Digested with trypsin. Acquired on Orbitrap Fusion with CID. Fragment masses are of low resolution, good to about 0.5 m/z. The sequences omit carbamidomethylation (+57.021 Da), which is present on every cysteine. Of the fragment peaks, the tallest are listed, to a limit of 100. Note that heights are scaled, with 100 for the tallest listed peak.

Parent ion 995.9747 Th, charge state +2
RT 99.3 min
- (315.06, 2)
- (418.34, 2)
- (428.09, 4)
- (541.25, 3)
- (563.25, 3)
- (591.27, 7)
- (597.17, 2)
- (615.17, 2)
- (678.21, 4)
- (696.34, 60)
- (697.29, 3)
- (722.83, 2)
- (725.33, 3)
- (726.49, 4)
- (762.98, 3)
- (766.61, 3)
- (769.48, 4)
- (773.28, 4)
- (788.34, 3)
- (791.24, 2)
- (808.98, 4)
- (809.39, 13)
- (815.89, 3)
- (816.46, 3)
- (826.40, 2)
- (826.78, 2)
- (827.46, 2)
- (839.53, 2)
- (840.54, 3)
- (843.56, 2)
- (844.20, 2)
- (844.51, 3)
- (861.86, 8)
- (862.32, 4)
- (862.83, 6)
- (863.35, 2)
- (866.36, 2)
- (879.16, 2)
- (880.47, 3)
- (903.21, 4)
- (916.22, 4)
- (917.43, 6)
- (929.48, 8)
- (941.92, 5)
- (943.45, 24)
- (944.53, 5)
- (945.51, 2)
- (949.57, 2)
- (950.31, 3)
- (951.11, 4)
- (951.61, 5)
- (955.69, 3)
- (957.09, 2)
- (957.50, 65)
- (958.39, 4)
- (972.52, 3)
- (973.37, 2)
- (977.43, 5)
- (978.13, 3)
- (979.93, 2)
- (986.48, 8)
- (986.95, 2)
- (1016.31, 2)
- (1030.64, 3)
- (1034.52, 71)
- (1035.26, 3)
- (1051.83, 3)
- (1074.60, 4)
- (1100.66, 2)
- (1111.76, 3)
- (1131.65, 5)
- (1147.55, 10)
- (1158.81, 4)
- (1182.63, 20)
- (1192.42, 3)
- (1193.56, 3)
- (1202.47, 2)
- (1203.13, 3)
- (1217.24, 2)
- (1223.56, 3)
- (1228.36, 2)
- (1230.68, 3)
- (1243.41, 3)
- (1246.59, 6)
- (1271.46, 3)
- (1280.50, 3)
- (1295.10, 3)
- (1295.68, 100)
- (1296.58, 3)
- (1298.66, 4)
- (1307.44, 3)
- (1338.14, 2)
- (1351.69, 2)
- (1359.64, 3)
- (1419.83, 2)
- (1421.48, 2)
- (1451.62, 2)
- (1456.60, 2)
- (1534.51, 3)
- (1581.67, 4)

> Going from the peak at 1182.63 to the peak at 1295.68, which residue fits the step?
A gap of 113.05 fits leucine or isoleucine (L/I), residue mass 113.08.

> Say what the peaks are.
696.34	y6
809.39	y7
816.46	a8
826.40	b8-H2O
844.51	b8
880.47	y8
929.48	a9
943.45	b18(2+)
957.50	b9
958.39	b9 isotope
1034.52	y10
1147.55	y11
1182.63	b12
1295.68	b13
1296.58	b13 isotope

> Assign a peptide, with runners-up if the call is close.
MGVASNHFIPGALPGCIYS
Assignment confidence: 99%
Close rivals: none

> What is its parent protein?
Light harvesting protein (AB1Y20_008348, A0AB34IR02), residues 222 to 240.

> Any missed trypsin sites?
No, none.

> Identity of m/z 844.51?
For m/z 844.51, the assignment is b8: the first 8 residues (MGVASNHF), charge 1+.

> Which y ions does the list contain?
y6, y7, y8, y10 and y11.